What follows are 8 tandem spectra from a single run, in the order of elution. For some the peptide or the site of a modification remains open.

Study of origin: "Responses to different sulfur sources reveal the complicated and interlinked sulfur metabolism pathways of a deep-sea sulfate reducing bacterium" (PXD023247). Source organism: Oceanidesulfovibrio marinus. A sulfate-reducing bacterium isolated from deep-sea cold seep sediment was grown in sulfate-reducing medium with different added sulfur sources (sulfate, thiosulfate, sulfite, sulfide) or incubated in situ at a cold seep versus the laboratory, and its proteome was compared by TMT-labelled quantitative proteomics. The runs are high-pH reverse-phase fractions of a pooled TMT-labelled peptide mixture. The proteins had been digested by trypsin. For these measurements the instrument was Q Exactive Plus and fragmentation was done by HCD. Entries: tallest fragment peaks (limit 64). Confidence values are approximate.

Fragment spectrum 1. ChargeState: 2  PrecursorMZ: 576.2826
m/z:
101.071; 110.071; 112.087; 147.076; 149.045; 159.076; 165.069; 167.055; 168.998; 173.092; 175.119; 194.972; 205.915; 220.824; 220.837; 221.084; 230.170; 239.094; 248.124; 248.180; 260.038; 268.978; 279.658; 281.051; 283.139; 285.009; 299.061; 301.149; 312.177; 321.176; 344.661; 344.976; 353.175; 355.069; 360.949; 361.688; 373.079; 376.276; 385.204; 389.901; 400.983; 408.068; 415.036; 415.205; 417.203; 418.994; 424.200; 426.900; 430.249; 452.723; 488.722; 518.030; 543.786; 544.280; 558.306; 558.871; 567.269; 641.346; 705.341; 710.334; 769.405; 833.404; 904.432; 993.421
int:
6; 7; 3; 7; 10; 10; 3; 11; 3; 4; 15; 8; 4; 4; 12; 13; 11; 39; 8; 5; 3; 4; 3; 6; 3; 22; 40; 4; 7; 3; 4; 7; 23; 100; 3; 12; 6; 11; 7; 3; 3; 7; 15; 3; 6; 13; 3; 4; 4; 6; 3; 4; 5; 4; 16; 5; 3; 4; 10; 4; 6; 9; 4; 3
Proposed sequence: [TMT6plex]-AEQM[Oxidation]QATGA, 0.90
Peak labels: imm(Q) at 101.07, y2 at 147.08, cleaved tag at 230.17, y3 at 248.12, y4-H2O at 301.15, b2 at 430.25, precursor-CH4SO++ at 544.28, b3 at 558.31, precursor-H2O++ at 567.27, b4-CH4SO at 641.35, b4 at 705.34, b5-CH4SO at 769.41, b5 at 833.40, b6 at 904.43

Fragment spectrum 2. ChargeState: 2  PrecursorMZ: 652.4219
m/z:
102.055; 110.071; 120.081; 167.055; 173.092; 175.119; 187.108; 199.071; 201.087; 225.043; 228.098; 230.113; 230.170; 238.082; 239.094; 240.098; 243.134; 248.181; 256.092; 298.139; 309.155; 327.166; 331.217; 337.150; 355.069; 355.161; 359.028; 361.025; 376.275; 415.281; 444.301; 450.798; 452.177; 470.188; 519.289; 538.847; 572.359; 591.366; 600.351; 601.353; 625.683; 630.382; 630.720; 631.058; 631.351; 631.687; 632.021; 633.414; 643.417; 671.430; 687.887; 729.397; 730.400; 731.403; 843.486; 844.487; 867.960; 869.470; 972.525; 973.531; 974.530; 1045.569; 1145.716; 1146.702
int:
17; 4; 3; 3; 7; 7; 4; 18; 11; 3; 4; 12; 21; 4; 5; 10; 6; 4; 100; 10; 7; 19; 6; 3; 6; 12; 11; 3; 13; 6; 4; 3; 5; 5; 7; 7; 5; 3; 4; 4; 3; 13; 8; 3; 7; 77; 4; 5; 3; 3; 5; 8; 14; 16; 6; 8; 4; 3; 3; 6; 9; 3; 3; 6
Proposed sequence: [TMT6plex]-TLQVSAVK[TMT6plex], 0.50; alternatively anything else, 0.50
Peak labels: cleaved tag at 230.17, b1 at 331.22, y1 at 376.28, b2 at 444.30, b3 at 572.36, y4 at 633.41, precursor-H2O++ at 643.42, b4 at 671.43

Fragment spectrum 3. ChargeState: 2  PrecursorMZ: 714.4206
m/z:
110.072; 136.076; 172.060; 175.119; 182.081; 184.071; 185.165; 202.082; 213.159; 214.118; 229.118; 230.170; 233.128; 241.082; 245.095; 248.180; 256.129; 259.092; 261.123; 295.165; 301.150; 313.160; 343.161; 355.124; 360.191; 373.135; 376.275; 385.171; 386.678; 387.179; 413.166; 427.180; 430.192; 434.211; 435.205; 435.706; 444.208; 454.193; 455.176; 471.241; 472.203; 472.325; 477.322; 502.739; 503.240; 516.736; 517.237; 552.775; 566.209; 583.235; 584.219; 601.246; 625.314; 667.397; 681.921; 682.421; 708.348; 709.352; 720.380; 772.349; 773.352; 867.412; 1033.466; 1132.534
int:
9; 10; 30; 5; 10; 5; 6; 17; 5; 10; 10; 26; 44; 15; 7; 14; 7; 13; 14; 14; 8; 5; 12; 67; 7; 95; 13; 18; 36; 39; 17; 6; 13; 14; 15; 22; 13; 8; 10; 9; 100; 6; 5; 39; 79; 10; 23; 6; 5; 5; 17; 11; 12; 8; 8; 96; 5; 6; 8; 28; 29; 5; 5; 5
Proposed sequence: no reliable match

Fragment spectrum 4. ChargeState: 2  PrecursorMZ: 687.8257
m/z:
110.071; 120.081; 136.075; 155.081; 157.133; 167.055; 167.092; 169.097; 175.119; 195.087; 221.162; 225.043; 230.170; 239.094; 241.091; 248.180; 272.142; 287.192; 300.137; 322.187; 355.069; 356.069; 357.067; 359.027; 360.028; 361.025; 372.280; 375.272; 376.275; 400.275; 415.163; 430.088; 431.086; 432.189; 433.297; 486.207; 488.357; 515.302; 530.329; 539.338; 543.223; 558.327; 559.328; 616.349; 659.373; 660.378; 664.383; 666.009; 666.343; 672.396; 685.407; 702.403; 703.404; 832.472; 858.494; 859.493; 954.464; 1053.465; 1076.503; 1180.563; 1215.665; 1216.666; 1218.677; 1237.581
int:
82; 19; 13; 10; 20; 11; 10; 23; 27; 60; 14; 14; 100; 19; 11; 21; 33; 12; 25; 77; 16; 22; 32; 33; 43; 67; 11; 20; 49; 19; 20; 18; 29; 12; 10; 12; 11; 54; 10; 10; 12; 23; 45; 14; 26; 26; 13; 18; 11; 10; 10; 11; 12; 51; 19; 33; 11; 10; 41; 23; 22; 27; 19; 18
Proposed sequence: HGPEGLEAFDFR, 0.70; alternatively anything else, 0.30
Peak labels: imm(H) at 110.07, imm(F) at 120.08, a2 at 167.09, y1 at 175.12, b2 at 195.09, y2 at 322.19, y8 at 954.46, b10 at 1053.47, y10 at 1180.56, y11 at 1237.58

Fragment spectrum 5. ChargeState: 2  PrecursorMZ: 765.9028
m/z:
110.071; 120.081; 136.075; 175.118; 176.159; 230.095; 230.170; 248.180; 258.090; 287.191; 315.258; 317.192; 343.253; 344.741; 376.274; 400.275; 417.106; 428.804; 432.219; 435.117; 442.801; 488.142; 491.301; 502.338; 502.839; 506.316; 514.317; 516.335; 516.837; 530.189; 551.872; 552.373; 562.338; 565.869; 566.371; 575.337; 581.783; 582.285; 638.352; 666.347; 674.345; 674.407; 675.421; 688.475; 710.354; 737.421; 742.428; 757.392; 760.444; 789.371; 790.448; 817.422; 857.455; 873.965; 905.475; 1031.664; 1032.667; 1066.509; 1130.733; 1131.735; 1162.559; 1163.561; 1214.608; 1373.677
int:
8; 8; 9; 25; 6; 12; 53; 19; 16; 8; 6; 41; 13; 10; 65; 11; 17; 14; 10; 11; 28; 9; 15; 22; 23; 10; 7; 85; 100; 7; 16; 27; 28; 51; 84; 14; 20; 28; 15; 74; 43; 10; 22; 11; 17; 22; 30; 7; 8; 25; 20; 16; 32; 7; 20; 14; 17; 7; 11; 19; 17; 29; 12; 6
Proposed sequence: [TMT6plex]-GINLDN[Deamidated]LEDAAR, 0.99
Peak labels: y1 at 175.12, cleaved tag at 230.17, b1 at 287.19, y3 at 317.19, b2 at 400.28, y4 at 432.22, b3 at 514.32, y6 at 674.35, b5 at 742.43, precursor-NH3++ at 757.39, y7 at 789.37, b6 at 857.46, b9 at 1214.61

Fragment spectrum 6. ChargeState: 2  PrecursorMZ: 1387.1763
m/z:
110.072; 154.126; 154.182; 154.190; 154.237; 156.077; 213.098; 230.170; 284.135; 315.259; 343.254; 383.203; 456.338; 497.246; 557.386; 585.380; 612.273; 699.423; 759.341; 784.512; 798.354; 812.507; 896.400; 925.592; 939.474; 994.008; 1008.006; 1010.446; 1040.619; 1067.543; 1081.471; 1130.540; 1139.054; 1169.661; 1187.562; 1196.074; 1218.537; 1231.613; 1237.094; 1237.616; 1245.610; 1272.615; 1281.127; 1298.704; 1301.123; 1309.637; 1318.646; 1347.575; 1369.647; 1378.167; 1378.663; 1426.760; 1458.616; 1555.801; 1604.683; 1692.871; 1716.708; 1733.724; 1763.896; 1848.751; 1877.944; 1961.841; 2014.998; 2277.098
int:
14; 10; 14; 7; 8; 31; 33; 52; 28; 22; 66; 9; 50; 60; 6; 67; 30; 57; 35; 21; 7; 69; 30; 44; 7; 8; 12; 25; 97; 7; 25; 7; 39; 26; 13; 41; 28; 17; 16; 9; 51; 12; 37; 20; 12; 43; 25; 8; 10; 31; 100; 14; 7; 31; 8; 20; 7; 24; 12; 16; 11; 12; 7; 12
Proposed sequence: [TMT6plex]-LLENIIDEEQEHANHFDNVAGH, 0.99
Peak labels: imm(H) at 110.07, y1 at 156.08, y2 at 213.10, cleaved tag at 230.17, y3 at 284.14, a1 at 315.26, b1 at 343.25, y4 at 383.20, b2 at 456.34, y5 at 497.25, a3 at 557.39, b3 at 585.38, y6 at 612.27, b4 at 699.42, y7 at 759.34, a5 at 784.51, b5 at 812.51, y8 at 896.40, b6 at 925.59, b14++ at 939.47, b15++ at 1008.01, y9 at 1010.45, b7 at 1040.62, y10 at 1081.47, b17-NH3++ at 1130.54, b17++ at 1139.05, b8 at 1169.66, b18-NH3++ at 1187.56, b18++ at 1196.07, y11 at 1218.54, b19-NH3++ at 1237.09, b19++ at 1245.61, b20-NH3++ at 1272.62, b20++ at 1281.13, b9 at 1298.70, b21-NH3++ at 1301.12, b21++ at 1309.64, y12 at 1347.58, precursor-H2O++ at 1378.17, precursor-NH3++ at 1378.66, b10 at 1426.76, y13-NH3 at 1458.62, b11 at 1555.80, y14 at 1604.68, b12 at 1692.87, y15-NH3 at 1716.71, y15 at 1733.72, b13 at 1763.90, y16 at 1848.75, b14 at 1877.94, y17 at 1961.84, b15 at 2015.00, b17 at 2277.10

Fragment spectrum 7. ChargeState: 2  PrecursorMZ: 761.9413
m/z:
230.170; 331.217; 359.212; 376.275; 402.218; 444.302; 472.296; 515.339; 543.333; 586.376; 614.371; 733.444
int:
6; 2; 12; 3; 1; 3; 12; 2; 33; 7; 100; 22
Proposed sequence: [TMT6plex]-GDLLMW[Dioxidation]AVK[TMT6plex], 0.20; alternatively [TMT6plex]-GDLLM[Dioxidation]WAVK[TMT6plex], 0.15; alternatively anything else, 0.65
Same sequence; the site is what is uncertain.
Peak labels (first sequence): cleaved tag at 230.17, y1 at 376.28, b2 at 402.22

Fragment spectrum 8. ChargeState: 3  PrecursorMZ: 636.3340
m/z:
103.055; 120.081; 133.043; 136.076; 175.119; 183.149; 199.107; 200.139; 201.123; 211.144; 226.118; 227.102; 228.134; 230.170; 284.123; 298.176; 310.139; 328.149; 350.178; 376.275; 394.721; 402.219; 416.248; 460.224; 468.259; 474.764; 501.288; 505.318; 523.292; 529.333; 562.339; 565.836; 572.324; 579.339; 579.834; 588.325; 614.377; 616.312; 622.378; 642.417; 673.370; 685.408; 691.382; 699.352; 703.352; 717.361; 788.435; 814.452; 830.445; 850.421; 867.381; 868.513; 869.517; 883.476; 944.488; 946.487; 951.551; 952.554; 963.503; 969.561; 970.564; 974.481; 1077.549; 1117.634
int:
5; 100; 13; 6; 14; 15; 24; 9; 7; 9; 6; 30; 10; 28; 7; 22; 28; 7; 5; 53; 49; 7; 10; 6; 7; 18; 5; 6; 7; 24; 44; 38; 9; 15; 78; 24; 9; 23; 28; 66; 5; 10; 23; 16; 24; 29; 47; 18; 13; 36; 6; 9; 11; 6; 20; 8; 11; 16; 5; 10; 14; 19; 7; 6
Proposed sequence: [TMT6plex]-GDVDTLNIFN[Deamidated]NWIR, 0.98
Peak labels: imm(F) at 120.08, y1 at 175.12, cleaved tag at 230.17, b2 at 402.22, b3 at 501.29, y4 at 588.33, b4 at 616.31, b5-H2O at 699.35, y5 at 703.35, b5 at 717.36, b6 at 830.45, y6 at 850.42, b7 at 944.49, y7-NH3 at 946.49, y7 at 963.50, y8 at 1077.55